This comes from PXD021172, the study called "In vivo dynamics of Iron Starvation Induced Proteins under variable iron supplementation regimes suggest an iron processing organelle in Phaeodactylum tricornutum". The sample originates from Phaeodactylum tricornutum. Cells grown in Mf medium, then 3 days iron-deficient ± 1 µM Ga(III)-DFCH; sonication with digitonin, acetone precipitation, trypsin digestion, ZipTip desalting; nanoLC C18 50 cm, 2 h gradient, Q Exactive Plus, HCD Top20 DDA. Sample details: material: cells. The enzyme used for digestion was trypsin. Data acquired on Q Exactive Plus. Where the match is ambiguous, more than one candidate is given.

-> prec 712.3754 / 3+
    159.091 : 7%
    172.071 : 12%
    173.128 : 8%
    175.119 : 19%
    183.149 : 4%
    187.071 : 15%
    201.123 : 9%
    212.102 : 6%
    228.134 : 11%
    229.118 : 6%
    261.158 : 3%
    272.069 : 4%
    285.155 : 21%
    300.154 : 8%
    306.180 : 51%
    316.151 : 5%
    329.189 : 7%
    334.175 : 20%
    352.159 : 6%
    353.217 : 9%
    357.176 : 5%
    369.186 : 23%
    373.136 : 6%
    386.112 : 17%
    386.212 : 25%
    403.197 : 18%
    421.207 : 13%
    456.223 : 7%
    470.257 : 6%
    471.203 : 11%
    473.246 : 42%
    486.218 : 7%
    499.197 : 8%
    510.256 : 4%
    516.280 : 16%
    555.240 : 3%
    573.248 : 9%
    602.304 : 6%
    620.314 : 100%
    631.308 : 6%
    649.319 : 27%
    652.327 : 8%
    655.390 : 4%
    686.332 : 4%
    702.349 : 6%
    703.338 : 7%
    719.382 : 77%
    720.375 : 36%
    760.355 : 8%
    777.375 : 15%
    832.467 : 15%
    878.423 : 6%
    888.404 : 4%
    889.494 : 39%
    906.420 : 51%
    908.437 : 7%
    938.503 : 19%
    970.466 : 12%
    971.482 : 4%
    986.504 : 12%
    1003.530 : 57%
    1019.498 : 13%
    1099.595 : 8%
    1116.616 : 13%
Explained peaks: y5+ = 620.31, y6+ = 719.38, y9+ = 1003.53, b8+ = 906.42, a2+ = 306.18, y4+ = 473.25, y8+ = 889.49, b5+ = 649.32, y3+ = 386.21, y3-NH3+ = 369.19, internal ING = 285.16, b2+ = 334.18, y1+ = 175.12, b3-H2O+ = 403.20, b4-H2O+ = 516.28, internal DA = 187.07, b7+ = 777.38, y7+ = 832.47, y10+ = 1116.62, b3+ = 421.21, b9+ = 1019.50, y9-NH3+ = 986.50, internal NG = 172.07, internal IN = 228.13, internal SL = 201.12, y10-NH3+ = 1099.60, internal SL-CO = 173.13, internal LDA = 300.15, y4-NH3+ = 456.22, b6-H2O+ = 702.35, internal EIIN = 470.26, internal PN = 212.10, a8+ = 878.42, internal LD = 229.12, internal DAGE = 373.14, y5-H2O+ = 602.30, b5-H2O+ = 631.31, internal SLD = 316.15, internal LDAG = 357.18, b8-H2O+ = 888.40
Match: [Carbamidomethyl]-LYSLDAGEIINGLVFSPNR
Estimated probability: 70%
Next best: another sequence or form 30%